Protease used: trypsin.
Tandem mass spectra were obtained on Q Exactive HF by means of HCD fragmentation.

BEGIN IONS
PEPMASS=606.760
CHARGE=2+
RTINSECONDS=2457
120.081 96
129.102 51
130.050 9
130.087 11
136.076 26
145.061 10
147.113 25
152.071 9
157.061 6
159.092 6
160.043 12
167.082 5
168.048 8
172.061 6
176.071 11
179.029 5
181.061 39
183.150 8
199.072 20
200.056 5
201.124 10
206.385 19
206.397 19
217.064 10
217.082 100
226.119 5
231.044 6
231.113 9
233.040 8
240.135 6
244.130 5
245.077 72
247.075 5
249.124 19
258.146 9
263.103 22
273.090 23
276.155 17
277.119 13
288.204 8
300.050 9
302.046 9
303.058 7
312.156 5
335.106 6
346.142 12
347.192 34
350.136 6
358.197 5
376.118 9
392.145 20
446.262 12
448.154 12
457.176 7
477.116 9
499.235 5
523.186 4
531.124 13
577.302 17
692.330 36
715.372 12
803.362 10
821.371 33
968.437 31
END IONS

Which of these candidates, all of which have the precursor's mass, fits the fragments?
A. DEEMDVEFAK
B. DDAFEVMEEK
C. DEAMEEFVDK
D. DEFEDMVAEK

Result: D, DEFEDMVAEK. b and y ions that find a matching peak: 3 for A, 2 for B, 3 for C and 10 for D.

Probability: 99%
Explained peaks: 217.082 = a2, 120.081 = immonium F, 245.077 = b2, 129.102 = y1-18, 692.330 = y6, 347.192 = y3, 821.371 = y7, 968.437 = y8, 147.113 = y1, 392.145 = b3, 249.124 = internal EF-28, 577.302 = y5, 276.155 = y2, 277.119 = internal EF, 446.262 = y4, 346.142 = internal DMV, 130.087 = y1-17, 803.362 = y7-18, 258.146 = y2-18, 376.118 = internal EDM, 247.075 = internal DM, 523.186 = internal FEDM